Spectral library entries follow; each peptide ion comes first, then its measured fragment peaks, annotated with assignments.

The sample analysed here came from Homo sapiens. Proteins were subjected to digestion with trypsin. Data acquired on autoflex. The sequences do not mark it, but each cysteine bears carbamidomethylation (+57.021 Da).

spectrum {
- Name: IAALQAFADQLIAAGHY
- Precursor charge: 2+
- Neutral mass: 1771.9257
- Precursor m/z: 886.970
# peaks
185.13 : 0.14
327.20 : 0.14
361.19 : 0.17
369.25 : 0.41 (b4)
373.20 : 0.21
398.28 : 0.21
403.23 : 0.17
421.19 : 0.16
438.23 : 0.31
447.19 : 0.14 (y4)
455.26 : 0.21
518.23 : 1.00 (y5)
528.25 : 0.24
568.35 : 0.41 (b6)
625.78 : 0.15
631.32 : 0.40 (y6)
647.33 : 0.17
702.85 : 0.44 (y13^2)
744.41 : 0.15 (y7)
756.91 : 0.22
759.39 : 0.26 (y14^2)
777.39 : 0.21
782.41 : 0.14
810.26 : 0.14
830.44 : 0.13 (y16^2)
872.45 : 0.26 (y8)
873.46 : 0.26 (y8 M+1)
877.97 : 0.15 (parent-H2O^2)
888.88 : 0.15
889.28 : 0.15
901.48 : 0.28 (b9)
918.78 : 0.14
987.48 : 0.42 (y9)
1058.51 : 0.25
1058.54 : 0.46 (y10)
1059.53 : 0.49
1103.55 : 0.26
1206.60 : 0.34
1250.56 : 0.28
1276.63 : 0.38 (y12)
}
Confidence: 99%